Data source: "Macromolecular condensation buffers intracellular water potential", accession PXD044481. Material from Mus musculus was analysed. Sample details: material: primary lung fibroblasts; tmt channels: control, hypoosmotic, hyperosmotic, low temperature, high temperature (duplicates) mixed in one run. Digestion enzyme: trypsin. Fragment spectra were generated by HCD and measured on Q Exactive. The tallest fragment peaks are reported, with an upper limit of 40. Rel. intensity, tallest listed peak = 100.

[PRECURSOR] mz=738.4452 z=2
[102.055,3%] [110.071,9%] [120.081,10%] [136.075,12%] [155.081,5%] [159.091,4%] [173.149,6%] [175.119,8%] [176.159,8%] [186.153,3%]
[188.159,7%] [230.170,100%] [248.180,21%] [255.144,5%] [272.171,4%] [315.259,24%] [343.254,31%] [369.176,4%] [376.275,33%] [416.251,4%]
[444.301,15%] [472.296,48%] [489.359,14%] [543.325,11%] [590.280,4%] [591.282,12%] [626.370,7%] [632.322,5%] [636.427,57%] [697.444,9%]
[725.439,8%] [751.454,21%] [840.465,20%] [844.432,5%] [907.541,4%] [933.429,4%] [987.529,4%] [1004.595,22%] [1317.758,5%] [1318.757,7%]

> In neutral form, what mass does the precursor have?
The expression (m/z − 1.00728) × 2 evaluates to 1474.876 Da.

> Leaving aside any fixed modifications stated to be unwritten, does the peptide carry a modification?
Yes, list a TMT 6/10/11-plex tag on the N-terminus, deamidation on N6 and a TMT 6/10/11-plex tag on K9.

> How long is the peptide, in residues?
The peptide is 9 residues long.

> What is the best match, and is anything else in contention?
[TMT6plex]-IEPGVN[Deamidated]FLK[TMT6plex] - almost certain

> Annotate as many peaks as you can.
102.055  imm. E
120.081  imm. F
155.081  int PG
230.170  tag ion
315.259  a1
343.254  b1
369.176  int PGVN[Deamidated]
376.275  y1
444.301  a2
472.296  b2
489.359  y2
626.370  b4
636.427  y3
697.444  a5
725.439  b5
751.454  y4
840.465  b6
907.541  y6
987.529  b7
1004.595  y7

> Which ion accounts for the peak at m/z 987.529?
The m/z 987.529 peak is b7, meaning the first 7 residues (IEPGVNF), charge 1+.

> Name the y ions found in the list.
y1, y2, y3, y4, y6 and y7.

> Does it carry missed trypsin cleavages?
No.

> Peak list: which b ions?
b1, b2, b4, b5, b6 and b7.